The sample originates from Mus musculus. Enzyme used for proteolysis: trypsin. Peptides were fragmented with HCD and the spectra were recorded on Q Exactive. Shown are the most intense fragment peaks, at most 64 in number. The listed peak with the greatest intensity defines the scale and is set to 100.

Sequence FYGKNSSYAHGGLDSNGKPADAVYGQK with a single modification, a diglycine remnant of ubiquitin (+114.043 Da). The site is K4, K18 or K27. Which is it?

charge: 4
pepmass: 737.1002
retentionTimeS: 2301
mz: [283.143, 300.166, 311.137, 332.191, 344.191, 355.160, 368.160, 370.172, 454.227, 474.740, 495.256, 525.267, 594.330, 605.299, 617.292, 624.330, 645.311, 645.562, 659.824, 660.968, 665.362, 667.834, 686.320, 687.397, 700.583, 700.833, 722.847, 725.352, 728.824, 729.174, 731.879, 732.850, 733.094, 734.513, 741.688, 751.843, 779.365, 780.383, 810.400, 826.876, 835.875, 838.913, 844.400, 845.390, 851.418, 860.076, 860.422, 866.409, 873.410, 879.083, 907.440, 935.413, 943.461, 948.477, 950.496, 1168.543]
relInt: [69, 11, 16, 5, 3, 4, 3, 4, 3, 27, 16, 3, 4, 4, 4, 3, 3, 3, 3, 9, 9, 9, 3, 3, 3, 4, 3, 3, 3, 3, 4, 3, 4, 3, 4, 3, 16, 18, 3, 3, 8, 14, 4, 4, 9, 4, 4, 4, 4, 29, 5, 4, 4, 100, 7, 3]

It is K4, and not K18, that fits y13 2+ at 667.834, y18 2+ at 907.440 and b17 2+ at 935.413. K4 accounts for y9 2+ at 474.740, y7 at 780.383 and y9 at 948.477, which K27 cannot do. So it is K4: FYGK(+114.04)NSSYAHGGLDSNGKPADAVYGQK.

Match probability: 99%
Peak identities: 283.14 a2; 300.17 internal GK(+114.04); 311.14 b2; 332.19 y3; 355.16 internal PADA; 368.16 b3; 454.23 internal PADAV; 474.74 y9 2+; 495.26 y4; 594.33 y5; 605.30 y18 3+; 617.29 internal PADAVY; 645.31 y24 4+; 645.56 y24 4+ M+1; 665.36 y6; 667.83 y13 2+; 725.35 y14 2+; 732.85 prec-NH3 4+; 733.09 prec-NH3 4+ M+1; 779.37 y23 3+; 780.38 y7; 810.40 y16 2+; 838.91 y17 2+; 851.42 y8; 860.08 y24 3+; 879.08 y25 3+; 907.44 y18 2+; 935.41 b17 2+; 948.48 y9; 1168.54 y23 2+